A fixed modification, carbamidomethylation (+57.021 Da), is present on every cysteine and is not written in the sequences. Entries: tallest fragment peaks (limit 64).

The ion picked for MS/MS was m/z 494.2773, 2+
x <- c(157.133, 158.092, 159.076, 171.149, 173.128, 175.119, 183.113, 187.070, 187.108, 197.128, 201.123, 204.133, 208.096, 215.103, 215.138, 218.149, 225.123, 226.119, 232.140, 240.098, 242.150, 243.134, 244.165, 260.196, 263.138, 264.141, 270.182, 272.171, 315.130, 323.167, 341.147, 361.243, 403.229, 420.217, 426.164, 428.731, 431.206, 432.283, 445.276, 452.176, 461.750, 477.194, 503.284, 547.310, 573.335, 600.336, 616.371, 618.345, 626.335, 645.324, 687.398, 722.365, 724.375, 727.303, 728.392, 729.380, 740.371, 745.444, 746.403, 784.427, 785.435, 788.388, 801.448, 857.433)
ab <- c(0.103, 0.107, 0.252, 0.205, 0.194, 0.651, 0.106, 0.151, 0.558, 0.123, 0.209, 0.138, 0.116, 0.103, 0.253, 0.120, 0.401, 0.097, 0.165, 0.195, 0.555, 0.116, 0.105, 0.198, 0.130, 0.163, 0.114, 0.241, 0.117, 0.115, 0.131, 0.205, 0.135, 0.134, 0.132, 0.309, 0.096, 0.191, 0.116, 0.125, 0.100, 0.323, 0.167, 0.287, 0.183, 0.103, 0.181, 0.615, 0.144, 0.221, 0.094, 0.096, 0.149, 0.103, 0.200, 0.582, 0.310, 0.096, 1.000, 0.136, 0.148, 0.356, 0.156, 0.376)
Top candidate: LQQADATLK (0.99)
Intensity explained: 37%
Backbone bonds with an ion: 6 of 8
Order taken from the database: L1-Q2, L8-K9
Peaks accounted for: 746.40: y7, 618.35: y6, 729.38: y7-17, 242.15: b2, 225.12: b2-17, 857.43: y8-17, 428.73: y8-18^2, 547.31: y5, 361.24: y3, 728.39: y7-18, 260.20: y2, 432.28: y4, 315.13: int QAD, 600.34: y6-18

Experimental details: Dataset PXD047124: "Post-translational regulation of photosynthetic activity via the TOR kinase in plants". The sample derives from Nicotiana benthamiana. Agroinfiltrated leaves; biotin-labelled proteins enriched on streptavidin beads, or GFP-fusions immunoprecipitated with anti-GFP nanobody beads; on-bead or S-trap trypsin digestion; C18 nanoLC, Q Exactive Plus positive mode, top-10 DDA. Sample conditions: material: leaf; treatment: biotin labelling; time: 2 h; extract: streptavidin enrichment of biotinylated proteins. Enzyme used for proteolysis: trypsin. These are HCD spectra.